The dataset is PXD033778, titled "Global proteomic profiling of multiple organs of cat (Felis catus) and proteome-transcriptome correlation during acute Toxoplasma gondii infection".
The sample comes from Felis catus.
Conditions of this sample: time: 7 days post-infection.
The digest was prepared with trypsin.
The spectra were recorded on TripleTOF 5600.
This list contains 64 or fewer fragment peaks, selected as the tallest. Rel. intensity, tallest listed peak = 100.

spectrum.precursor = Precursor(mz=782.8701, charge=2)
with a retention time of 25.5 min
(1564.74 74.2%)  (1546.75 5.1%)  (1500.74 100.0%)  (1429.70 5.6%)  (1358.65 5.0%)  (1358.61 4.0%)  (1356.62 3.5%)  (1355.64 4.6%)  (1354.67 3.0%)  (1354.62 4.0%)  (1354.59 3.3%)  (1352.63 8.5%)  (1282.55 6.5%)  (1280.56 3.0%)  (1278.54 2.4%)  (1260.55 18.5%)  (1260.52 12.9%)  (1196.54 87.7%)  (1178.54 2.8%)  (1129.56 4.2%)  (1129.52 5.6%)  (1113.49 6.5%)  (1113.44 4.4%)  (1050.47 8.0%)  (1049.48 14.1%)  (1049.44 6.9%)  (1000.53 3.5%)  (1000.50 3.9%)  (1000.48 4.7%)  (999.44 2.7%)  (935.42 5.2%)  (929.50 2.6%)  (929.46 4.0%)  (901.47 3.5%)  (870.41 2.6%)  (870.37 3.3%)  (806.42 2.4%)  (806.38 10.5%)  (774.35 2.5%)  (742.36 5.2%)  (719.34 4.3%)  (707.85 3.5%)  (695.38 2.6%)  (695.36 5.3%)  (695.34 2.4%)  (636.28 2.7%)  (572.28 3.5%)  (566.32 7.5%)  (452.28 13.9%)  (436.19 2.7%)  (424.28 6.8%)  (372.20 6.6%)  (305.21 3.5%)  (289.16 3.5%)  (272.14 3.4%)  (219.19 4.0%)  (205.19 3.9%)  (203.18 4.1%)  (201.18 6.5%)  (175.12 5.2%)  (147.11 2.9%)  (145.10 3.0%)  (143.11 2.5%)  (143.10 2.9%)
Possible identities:
1) (+304.21)-FNESFAEM(+15.99)NR (very likely, 90%)
Modifications: an iTRAQ 8-plex tag on the N-terminus and oxidation on M8 | Formula: C60[13C]7H101N18[15N]O22S | Calculated mass: 1563.7294 Da | Mass error: -2.4 ppm | Bond coverage: 8 of 9 | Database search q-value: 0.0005 | Protein's organism: Felis catus
Annotation:
(1564.74 74.2%) [unassigned]  (1546.75 5.1%) [unassigned]  (1500.74 100.0%) [unassigned]  (1429.70 5.6%) [unassigned]  (1358.65 5.0%) [unassigned]  (1358.61 4.0%) [unassigned]  (1356.62 3.5%) [unassigned]  (1355.64 4.6%) [unassigned]  (1354.67 3.0%) [unassigned]  (1354.62 4.0%) [unassigned]  (1354.59 3.3%) [unassigned]  (1352.63 8.5%) [unassigned]  (1282.55 6.5%) [unassigned]  (1280.56 3.0%) [unassigned]  (1278.54 2.4%) [unassigned]  (1260.55 18.5%) [unassigned]  (1260.52 12.9%) [unassigned]  (1196.54 87.7%) [unassigned]  (1178.54 2.8%) [unassigned]  (1129.56 4.2%) [b7]  (1129.52 5.6%) [unassigned]  (1113.49 6.5%) [unassigned]  (1113.44 4.4%) [y9]  (1050.47 8.0%) [unassigned]  (1049.48 14.1%) [unassigned]  (1049.44 6.9%) [unassigned]  (1000.53 3.5%) [unassigned]  (1000.50 3.9%) [b6]  (1000.48 4.7%) [unassigned]  (999.44 2.7%) [unassigned]  (935.42 5.2%) [y8-CH4SO]  (929.50 2.6%) [unassigned]  (929.46 4.0%) [b5]  (901.47 3.5%) [a5]  (870.41 2.6%) [unassigned]  (870.37 3.3%) [y7]  (806.42 2.4%) [unassigned]  (806.38 10.5%) [y7-CH4SO]  (774.35 2.5%) [precursor-NH3 2+]  (742.36 5.2%) [unassigned]  (719.34 4.3%) [y6-CH4SO]  (707.85 3.5%) [unassigned]  (695.38 2.6%) [unassigned]  (695.36 5.3%) [b3]  (695.34 2.4%) [unassigned]  (636.28 2.7%) [y5]  (572.28 3.5%) [y5-CH4SO]  (566.32 7.5%) [b2]  (452.28 13.9%) [b1]  (436.19 2.7%) [y3]  (424.28 6.8%) [a1]  (372.20 6.6%) [y3-CH4SO]  (305.21 3.5%) [whole tag]  (289.16 3.5%) [y2]  (272.14 3.4%) [y2-NH3]  (219.19 4.0%) [unassigned]  (205.19 3.9%) [unassigned]  (203.18 4.1%) [unassigned]  (201.18 6.5%) [unassigned]  (175.12 5.2%) [y1]  (147.11 2.9%) [unassigned]  (145.10 3.0%) [unassigned]  (143.11 2.5%) [unassigned]  (143.10 2.9%) [unassigned]